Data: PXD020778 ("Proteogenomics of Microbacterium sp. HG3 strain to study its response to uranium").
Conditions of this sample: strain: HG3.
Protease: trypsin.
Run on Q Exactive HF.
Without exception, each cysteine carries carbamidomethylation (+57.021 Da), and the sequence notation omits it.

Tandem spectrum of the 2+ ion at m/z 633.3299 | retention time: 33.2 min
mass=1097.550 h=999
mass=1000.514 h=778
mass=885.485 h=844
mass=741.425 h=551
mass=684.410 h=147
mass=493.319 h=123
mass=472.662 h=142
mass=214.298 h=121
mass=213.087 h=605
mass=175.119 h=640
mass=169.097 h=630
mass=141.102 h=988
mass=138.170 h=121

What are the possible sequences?
  PAPDGSGPVELAR: 99%

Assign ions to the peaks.
141.102 [a2], 169.097 [b2], 175.119 [y1], 213.087 [int PD], 684.410 [y6], 741.425 [y7], 885.485 [y9], 1000.514 [y10], 1097.550 [y11]

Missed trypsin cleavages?
No missed cleavages.

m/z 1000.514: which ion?
The ion observed at m/z 1000.514 is y10. It represents the last 10 residues (DGSGPVELAR), charge 1+.

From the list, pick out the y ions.
y1, y6, y7, y9, y10 and y11.